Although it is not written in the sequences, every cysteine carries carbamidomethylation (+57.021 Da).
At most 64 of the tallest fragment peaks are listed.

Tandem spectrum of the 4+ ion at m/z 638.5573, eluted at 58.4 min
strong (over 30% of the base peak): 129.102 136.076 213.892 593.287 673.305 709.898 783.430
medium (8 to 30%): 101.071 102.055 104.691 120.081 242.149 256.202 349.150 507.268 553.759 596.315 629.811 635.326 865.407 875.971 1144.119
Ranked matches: {"LQEDKEQM[Oxidation]AQQLVEETQGFQR": "90%"}
Calculated monoisotopic mass: 2550.2020 Da
Backbone bonds with an ion: 5 of 20
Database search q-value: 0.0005
From protein: Plectin (Plec, Q9QXS1)
Precursor neutral mass: 2550.200 Da
Fragment annotation: 673.31: b11^2; 507.27: y4; 635.33: y5; 102.06: Imm-E; 120.08: Imm-F; 101.07: Imm-Q; 242.15: b2; 865.41: y7

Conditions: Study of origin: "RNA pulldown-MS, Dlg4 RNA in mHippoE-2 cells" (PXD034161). The biological material was derived from Mus musculus. Sample conditions: strain: mHippoE-2; material: hippocampal cell line lysate; extract: RNA pulldown, streptavidin-agarose, biotin elution. Proteins were proteolysed with trypsin. Acquisition was done on Q Exactive HF.